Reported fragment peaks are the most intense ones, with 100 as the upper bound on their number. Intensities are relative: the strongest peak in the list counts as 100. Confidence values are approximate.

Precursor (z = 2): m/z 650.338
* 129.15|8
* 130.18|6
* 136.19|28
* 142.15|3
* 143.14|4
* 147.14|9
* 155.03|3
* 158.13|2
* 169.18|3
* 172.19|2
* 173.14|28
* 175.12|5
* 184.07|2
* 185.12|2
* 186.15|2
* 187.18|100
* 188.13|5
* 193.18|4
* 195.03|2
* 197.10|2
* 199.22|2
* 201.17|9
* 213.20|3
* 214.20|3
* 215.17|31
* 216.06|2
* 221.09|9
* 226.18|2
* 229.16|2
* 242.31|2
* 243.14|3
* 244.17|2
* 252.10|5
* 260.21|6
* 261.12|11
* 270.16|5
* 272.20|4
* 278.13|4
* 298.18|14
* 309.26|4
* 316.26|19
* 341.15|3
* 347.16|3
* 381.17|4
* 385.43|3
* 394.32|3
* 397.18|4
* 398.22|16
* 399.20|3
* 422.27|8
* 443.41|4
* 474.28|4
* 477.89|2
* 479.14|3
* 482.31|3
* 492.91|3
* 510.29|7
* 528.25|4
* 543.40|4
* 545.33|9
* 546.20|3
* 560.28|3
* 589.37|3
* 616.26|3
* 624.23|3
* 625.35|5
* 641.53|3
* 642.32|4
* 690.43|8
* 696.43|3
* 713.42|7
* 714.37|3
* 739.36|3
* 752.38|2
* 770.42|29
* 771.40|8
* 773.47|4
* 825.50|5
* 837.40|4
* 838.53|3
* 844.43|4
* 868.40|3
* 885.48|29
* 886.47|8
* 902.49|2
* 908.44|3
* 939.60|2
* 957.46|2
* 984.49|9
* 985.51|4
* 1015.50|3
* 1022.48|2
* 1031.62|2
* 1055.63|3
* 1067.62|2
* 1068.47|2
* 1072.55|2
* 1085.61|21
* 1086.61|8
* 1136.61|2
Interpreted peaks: 147.14 y1 +K, 261.12 y2 +N, 398.22 y3 +H, 545.33 y4 +F, 616.26 y5 +A, 713.42 y6 +P, 770.42 y7 +G, 885.48 y8 +D, 984.49 y9 +V, 1085.61 y10 +T, 215.17 b2 +TI, 316.26 b3 +T, 902.49 b9, 129.15 y1-18, 243.14 y2-18, 381.17 y3-17, 528.25 y4-17, 696.43 y6-17, 868.40 y8-17, 1067.62 y10-18, 197.10 b2-18, 298.18 b3-18, 397.18 b4-18, 1136.61 b11-17, 187.18 a2, 399.20 y3 isotope, 546.20 y4 isotope, 714.37 y6 isotope, 771.40 y7 isotope, 886.47 y8 isotope, 985.51 y9 isotope, 1086.61 y10 isotope
Possible sequences:
  TITVDGPAFHNK | 0.99
PTMs: none
Calculated mass: 1298.6619 Da
Intensity explained: 57%
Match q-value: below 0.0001
Organism: Mycolicibacterium smegmatis
Precursor neutral mass: 1298.661 Da
Order taken from the database: T1-I2

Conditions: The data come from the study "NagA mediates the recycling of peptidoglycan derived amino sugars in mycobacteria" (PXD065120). The sample was prepared from Mycolicibacterium smegmatis. The sample: material: whole cells; medium: Middlebrook 7H9; time: mid-exponential phase (OD600 0.8); genotype: wild type. enzyme=trypsin. Instrument used: Orbitrap Fusion. The fragment scans are low resolution (about ±0.5 m/z).